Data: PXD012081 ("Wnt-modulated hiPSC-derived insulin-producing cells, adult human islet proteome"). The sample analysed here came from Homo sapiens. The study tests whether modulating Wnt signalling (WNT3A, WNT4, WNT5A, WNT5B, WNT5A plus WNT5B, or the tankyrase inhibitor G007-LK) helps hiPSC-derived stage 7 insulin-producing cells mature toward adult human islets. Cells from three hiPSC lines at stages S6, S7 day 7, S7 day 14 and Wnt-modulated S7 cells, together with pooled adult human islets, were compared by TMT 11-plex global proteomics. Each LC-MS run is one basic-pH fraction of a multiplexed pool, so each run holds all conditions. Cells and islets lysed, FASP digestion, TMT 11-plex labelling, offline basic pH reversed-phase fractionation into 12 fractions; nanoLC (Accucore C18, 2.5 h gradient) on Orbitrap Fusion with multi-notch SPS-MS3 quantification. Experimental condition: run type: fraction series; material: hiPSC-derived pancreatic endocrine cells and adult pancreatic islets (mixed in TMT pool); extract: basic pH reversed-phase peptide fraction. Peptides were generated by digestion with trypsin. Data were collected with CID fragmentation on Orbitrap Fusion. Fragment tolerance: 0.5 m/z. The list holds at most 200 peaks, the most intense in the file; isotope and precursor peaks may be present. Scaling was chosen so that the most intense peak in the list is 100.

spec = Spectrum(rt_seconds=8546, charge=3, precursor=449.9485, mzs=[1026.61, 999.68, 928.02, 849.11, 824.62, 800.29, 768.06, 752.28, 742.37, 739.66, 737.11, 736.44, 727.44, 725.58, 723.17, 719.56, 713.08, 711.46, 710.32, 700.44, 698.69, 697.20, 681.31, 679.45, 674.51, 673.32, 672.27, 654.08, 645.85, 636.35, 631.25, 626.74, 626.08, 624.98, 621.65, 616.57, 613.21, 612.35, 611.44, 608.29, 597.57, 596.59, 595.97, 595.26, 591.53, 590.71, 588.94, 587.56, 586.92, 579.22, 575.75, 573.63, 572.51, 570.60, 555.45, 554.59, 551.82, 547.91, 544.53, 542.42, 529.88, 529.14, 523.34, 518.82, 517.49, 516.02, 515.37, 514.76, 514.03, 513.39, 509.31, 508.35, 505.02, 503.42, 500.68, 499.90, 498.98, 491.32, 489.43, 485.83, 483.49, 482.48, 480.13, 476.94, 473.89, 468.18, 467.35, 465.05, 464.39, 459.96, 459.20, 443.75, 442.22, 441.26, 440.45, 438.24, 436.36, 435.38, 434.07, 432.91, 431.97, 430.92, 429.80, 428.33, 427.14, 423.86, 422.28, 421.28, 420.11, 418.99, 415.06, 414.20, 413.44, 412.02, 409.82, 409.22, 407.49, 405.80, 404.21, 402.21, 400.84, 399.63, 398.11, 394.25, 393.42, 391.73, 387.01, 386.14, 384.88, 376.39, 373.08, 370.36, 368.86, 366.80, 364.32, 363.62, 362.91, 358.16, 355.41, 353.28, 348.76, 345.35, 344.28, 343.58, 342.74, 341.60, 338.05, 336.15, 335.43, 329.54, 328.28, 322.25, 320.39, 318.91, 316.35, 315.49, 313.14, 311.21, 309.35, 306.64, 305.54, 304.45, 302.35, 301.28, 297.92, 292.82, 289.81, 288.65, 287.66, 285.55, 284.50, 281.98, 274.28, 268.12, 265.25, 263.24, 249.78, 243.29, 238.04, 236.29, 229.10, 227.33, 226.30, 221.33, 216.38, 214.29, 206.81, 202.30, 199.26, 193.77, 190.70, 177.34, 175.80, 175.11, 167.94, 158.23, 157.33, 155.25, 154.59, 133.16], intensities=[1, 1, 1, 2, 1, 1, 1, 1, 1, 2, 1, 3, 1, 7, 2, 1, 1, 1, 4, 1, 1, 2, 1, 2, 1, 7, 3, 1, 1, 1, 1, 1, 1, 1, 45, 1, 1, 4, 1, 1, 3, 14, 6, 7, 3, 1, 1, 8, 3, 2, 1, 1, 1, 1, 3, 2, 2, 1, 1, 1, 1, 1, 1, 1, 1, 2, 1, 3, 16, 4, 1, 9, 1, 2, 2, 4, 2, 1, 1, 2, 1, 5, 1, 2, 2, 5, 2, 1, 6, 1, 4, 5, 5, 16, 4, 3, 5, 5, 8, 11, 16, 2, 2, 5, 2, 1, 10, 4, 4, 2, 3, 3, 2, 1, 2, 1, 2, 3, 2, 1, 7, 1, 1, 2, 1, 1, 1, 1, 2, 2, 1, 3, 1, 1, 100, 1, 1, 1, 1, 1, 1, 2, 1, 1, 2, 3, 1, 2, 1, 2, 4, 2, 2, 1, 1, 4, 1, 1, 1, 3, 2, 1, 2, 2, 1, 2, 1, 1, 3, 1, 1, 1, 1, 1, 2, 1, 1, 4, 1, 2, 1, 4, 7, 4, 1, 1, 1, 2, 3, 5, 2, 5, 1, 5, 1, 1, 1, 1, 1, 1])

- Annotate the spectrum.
  175.11 y1+ +R
421.28 y3+ +VF
508.35 y4+ +S
621.65 y5+ +L
736.44 y6+ +D
612.35 b3+ +[+229.1629]-RLL
364.32 b4++ +D
514.03 b7++ +LSV
587.56 b8++ +F
509.31 y4+ isotope
613.21 b3+ isotope

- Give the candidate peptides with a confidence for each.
    [+229.1629]-RLLDLSVFR - very high, 99%

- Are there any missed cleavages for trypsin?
  Yes, 1: after R1.

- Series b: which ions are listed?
  b3, b4, b7 and b8.

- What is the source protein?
  Monocarboxylate transporter 4 (SLC16A3, O15427), residues 216 to 224.

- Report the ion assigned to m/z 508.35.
  m/z: 508.35 | Ion: y4+ | Description: the last 4 residues (SVFR), charge 1+